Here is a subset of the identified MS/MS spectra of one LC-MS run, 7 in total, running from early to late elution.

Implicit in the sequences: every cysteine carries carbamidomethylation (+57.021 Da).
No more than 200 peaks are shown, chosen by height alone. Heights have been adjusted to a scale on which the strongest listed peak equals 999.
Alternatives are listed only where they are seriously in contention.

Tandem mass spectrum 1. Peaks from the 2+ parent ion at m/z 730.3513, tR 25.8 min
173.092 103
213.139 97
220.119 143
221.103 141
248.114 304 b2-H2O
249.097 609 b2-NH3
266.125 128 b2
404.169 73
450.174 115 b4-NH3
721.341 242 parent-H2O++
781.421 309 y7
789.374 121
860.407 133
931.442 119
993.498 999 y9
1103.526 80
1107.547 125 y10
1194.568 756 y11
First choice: QHSNPDASTIYAR - 90%
Elemental formula: C61H94N20O22
Matched intensity: 78%
Bond coverage: 4 of 12
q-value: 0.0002
Probably co-isolated: TASPTAAAAESPETR (2+, m/z 730.35): 173.092 -> b2, 789.374 -> y7, 860.407 -> y8, 931.442 -> y9, 1103.526 -> y11

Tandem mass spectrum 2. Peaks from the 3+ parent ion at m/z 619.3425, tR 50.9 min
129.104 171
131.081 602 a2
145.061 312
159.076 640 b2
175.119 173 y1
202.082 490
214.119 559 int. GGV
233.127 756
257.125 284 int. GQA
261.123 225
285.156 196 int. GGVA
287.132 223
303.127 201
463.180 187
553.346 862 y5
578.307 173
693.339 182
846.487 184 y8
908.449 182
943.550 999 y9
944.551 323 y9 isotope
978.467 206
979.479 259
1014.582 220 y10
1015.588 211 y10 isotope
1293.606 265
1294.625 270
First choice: SATGQAIGGVAPVGHPAPLR - 90%
Elemental formula: C81H134N26O24
Matched intensity: 56%
Bond coverage: 6 of 19
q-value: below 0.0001
Probably co-isolated: SGGTPYSDLADVDTDKSK (3+, m/z 619.29): 145.061 -> b2, 202.082 -> b3, 303.127 -> b4, 693.339 -> y6, 978.467 -> y9

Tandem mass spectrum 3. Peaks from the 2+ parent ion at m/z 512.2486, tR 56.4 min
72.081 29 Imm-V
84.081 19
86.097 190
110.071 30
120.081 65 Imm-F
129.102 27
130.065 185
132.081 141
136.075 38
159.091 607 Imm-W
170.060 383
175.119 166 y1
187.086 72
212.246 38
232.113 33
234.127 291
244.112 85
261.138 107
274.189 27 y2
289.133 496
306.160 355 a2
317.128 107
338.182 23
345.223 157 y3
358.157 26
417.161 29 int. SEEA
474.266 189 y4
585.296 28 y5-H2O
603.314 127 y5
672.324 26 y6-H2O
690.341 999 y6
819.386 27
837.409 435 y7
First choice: WFSEEAVR - 99%
Elemental formula: C47H66N12O14
Matched intensity: 58%
Bond coverage: 7 of 7
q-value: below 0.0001

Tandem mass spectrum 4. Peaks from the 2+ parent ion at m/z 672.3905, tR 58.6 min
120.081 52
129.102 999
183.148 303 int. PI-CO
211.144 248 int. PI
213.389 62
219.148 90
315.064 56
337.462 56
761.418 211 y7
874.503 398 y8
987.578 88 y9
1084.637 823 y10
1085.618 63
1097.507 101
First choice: MKPIIESTVGIR - 90%
Elemental formula: C59H106N16O17S
Matched intensity: 58%
Bond coverage: 4 of 11
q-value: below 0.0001

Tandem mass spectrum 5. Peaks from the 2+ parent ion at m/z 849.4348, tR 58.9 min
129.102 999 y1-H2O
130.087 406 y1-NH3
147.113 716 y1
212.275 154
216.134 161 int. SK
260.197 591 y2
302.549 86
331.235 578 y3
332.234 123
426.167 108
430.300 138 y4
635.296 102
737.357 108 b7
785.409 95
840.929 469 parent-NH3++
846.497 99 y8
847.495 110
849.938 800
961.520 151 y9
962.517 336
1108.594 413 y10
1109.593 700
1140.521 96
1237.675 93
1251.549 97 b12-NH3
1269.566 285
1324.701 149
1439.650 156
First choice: ETGSSKFDSTVEVALK - 90%
Elemental formula: C73H120N18O28
Matched intensity: 59%
Bond coverage: 7 of 15
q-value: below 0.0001

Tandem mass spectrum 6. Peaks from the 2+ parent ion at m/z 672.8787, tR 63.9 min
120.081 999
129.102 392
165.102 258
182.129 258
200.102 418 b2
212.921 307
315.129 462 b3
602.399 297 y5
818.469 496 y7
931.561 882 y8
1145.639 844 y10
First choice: AQDVLTDLSKVR - 90%
Elemental formula: C57H101N17O20
Matched intensity: 61%
Bond coverage: 5 of 11
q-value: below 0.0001

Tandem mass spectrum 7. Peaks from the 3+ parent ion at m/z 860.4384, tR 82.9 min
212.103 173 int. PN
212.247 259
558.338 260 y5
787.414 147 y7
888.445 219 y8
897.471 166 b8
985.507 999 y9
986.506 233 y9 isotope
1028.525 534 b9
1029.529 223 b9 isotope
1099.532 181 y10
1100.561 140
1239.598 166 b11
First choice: AIEQAIRDMPNLGANPTNDGNLVR - 90%
Elemental formula: C107H179N35O37S
Matched intensity: 89%
Bond coverage: 8 of 23
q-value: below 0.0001

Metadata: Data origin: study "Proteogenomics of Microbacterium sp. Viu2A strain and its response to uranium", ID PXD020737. The sample was taken from Microbacterium sp. Sample details: strain: Viu2A. Enzymatic digestion was performed using trypsin. The instrument in this experiment was Q Exactive HF.